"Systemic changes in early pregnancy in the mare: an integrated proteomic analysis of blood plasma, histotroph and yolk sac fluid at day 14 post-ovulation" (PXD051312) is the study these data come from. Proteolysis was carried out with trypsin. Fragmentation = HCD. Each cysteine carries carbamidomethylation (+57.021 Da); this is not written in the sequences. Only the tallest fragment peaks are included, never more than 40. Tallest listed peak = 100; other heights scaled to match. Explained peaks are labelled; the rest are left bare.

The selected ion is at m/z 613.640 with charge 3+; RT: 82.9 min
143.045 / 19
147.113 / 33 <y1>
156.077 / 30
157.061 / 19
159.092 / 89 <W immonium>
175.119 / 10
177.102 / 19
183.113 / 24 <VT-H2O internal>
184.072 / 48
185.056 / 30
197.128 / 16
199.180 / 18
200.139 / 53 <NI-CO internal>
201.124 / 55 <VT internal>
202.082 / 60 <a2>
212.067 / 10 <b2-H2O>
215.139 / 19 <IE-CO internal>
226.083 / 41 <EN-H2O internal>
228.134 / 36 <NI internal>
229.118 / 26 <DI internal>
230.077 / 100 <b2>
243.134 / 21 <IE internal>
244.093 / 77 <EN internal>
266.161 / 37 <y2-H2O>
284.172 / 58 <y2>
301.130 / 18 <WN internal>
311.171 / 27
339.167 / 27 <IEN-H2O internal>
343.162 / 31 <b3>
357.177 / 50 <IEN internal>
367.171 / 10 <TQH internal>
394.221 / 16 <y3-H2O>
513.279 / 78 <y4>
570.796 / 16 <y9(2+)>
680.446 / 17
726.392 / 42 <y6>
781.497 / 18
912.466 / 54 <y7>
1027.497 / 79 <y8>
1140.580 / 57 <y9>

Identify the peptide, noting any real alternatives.
  NDIENILDWNVTQHK: 0.99